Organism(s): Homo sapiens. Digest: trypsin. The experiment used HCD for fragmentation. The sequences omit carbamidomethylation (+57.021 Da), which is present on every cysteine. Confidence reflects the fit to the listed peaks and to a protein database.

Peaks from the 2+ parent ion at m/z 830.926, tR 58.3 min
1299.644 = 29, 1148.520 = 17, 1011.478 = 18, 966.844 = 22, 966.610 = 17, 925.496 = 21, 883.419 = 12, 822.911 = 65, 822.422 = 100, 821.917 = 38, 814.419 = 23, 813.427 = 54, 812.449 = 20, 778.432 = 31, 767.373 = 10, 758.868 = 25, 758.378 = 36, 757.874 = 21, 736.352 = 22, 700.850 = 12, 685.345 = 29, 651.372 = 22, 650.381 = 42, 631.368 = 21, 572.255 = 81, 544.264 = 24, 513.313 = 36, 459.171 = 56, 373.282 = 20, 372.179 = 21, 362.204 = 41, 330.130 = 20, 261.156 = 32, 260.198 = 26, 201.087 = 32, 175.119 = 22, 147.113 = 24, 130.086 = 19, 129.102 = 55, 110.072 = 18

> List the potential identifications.
1) SRGVLHQFSGTETNK	0.99

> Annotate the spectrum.
110.072 = imm. H | 129.102 = y1-H2O | 130.086 = y1-NH3 | 147.113 = y1 | 261.156 = y2 | 362.204 = y3 | 513.313 = b5 | 650.381 = b6 | 700.850 = b13^2 | 736.352 = y7 | 757.874 = b14^2 | 758.378 = b14^2 M+1 | 778.432 = b7 | 821.917 = precursor-H2O^2 | 822.422 = precursor-NH3^2 | 883.419 = y8 | 925.496 = b8 | 1011.478 = y9 | 1148.520 = y10 | 1299.644 = b12

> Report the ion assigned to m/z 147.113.
That peak, m/z 147.113, is y1: the last residue (K), charge 1+.

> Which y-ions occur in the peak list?
y1, y2, y3, y7, y8, y9 and y10.